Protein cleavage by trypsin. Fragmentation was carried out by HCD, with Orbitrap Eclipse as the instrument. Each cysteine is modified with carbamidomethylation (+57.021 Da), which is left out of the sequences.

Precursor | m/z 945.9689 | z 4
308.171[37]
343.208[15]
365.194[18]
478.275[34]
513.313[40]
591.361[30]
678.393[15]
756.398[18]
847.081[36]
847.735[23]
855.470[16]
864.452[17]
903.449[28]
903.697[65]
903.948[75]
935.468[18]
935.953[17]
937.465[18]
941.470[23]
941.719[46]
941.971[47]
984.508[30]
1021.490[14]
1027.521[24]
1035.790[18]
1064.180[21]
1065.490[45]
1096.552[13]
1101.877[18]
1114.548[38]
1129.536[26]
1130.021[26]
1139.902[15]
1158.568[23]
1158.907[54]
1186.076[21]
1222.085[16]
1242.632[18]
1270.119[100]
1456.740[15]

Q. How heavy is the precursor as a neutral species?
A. 3779.846 Da, i.e. (m/z − 1.00728) × 4.

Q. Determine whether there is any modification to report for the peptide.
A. No, nothing to report.

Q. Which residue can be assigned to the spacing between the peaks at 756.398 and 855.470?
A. The spacing of 99.072 matches valine (V), whose residue mass is 99.068.

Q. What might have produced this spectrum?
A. LGHGLLSGEYSKPALESGDGEQVSEQKEVQDGIAPR, very strong

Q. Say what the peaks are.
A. 308.171 is b3, 343.208 is y3, 365.194 is b4, 478.275 is b5, 513.313 is y5, 591.361 is b6, 678.393 is b7, 756.398 is y7, 847.081 is y24 3+, 847.735 is b25 3+, 855.470 is y8, 864.452 is b9, 903.449 is y34 4+, 903.697 is y34 4+ M+1, 903.948 is y34 4+ M+2, 935.468 is y17 2+, 941.470 is precursor-H2O 4+, 941.719 is precursor-NH3 4+, 941.971 is precursor-NH3 4+ M+1, 984.508 is y9, 1021.490 is y19 2+, 1027.521 is b10, 1064.180 is y30 3+, 1096.552 is b11-H2O, 1101.877 is y31 3+, 1114.548 is b11, 1129.536 is y21 2+, 1158.568 is y33 3+, 1158.907 is y33 3+ M+1, 1186.076 is y22 2+, 1242.632 is b12, 1270.119 is y24 2+, 1456.740 is y13